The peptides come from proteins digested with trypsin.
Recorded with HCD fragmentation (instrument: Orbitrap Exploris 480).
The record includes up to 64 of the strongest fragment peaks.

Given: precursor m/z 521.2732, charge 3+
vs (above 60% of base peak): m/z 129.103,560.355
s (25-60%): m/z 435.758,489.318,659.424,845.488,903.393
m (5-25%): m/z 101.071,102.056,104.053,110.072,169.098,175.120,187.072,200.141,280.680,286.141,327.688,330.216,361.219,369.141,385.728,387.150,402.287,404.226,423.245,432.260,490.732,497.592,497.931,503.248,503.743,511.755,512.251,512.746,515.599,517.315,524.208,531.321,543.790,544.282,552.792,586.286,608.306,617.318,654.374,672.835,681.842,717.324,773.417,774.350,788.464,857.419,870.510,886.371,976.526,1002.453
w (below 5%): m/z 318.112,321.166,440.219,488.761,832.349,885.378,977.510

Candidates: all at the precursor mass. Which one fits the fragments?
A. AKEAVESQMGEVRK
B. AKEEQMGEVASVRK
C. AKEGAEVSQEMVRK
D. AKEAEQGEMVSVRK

B, i.e. AKEEQMGEVASVRK. Matched b and y ions: 5 for A, 20 for B, 7 for C and 5 for D.

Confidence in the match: 99%
Peak identities: 101.071 (imm(Q)); 102.056 (imm(E)); 104.053 (imm(M)); 129.103 (y1-H2O); 187.072 (int GE); 200.141 (b2); 280.680 (y5++); 286.141 (int GEV); 318.112 (int MGE); 330.216 (y6++); 369.141 (int EEQ-H2O); 385.728 (y7-H2O++); 387.150 (int EEQ); 402.287 (y3); 423.245 (y8++); 440.219 (b4-H2O); 488.761 (y9++); 489.318 (y4); 497.592 (y13+++); 497.931 (y13+++ isotope); 515.599 (precursor-NH3+++); 543.790 (y10-H2O++); 544.282 (y10-NH3++); 552.792 (y10++); 560.355 (y5); 586.286 (b5); 608.306 (y11-H2O++); 617.318 (y11++); 659.424 (y6); 672.835 (y12-H2O++); 681.842 (y12++); 717.324 (b6); 774.350 (b7); 788.464 (y7); 845.488 (y8); 885.378 (b8-H2O); 886.371 (b8-NH3); 903.393 (b8); 976.526 (y9); 1002.453 (b9)